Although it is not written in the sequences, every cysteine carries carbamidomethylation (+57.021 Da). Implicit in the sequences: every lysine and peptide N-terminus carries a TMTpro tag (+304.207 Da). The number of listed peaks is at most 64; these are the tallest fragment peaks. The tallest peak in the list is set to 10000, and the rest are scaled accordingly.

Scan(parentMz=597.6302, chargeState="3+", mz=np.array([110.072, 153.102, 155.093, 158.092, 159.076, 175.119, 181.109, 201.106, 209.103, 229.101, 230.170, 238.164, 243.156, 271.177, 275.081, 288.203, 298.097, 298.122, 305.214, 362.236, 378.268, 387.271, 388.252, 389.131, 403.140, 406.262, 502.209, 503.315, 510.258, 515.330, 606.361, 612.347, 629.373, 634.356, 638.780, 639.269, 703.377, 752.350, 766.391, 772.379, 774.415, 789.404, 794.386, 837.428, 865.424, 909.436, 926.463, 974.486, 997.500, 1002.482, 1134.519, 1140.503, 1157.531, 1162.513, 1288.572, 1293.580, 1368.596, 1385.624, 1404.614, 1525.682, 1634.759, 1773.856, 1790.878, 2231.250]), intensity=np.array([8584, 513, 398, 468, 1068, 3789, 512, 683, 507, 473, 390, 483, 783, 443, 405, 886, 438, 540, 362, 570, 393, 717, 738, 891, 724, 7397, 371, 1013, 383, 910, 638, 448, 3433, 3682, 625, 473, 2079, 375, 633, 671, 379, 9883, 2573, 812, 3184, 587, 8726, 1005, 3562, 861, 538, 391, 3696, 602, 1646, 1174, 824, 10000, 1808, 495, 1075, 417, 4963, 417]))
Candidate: TPMCAHCNQVIR - secure, 99%
Chemical formula: C67[13C]7H124N22[15N]2O21S3
Theoretical neutral mass: 1789.8711 Da
Mass error: -1.3 ppm
Matched intensity: 89%
Bonds covered: 11 of 11
Protein match: PDZ and LIM domain protein 5-like (LOC103062788, A0A9F2WB60)
Location: 344-355
Observed mass: 1789.869 Da
Fragment matches:
175.12,y1 +R
288.20,y2 +I
387.27,y3 +V
515.33,y4 +Q
629.37,y5 +N
789.40,y6 +C
926.46,y7 +H
997.50,y8 +A
1157.53,y9 +C
1288.57,y10 +M
1385.62,y11 +P
406.26,b1 +T
503.32,b2 +P
634.36,b3 +M
794.39,b4 +C
865.42,b5 +A
1002.48,b6 +H
1162.51,b7 +C
638.78,b8++ +N
1404.61,b9 +Q
752.35,b10++ +V
158.09,y1-NH3
271.18,y2-NH3
612.35,y5-NH3
772.38,y6-NH3
909.44,y7-NH3
1140.50,y9-NH3
1368.60,y11-NH3
378.27,a1
606.36,a3
766.39,a4
837.43,a5
974.49,a6
1134.52,a7
1790.88,p
181.11,internal AH-CO
201.11,internal PM-CO
209.10,internal AH
229.10,internal PM
275.08,internal CN
298.10,internal HC
389.13,internal PMC
403.14,internal CNQ
502.21,internal CNQV
110.07,immonium H
305.21,tag ion

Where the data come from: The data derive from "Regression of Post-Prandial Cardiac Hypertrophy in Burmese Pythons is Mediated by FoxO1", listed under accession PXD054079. Sample: Python bivittatus. The sample: material: heart ventricle tissue; mixed: pooled feeding timepoints (TMT multiplex). Digestion enzyme: trypsin. The data come from Q Exactive HF-X. The peak lists were processed by MaxQuant, which moves fragments of known charge to their 1+ m/z.